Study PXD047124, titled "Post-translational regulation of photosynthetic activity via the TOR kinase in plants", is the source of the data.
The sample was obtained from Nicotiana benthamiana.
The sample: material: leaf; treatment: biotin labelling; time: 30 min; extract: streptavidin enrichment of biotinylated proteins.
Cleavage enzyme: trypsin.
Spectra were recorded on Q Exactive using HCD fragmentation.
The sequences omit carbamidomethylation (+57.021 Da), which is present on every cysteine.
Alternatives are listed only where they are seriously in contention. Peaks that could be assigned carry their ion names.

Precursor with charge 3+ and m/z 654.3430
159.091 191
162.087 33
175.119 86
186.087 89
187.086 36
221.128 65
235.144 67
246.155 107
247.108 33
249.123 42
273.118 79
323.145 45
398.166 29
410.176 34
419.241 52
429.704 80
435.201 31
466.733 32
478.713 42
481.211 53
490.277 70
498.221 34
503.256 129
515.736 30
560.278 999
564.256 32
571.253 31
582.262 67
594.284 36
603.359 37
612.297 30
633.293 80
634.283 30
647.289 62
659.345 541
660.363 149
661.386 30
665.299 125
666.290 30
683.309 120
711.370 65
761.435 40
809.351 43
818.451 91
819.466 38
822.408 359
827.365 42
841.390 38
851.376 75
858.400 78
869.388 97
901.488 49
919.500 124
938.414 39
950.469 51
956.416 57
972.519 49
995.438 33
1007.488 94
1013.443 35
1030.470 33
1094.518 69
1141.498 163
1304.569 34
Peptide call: no reliable match
Precursor neutral mass: 1960.007 Da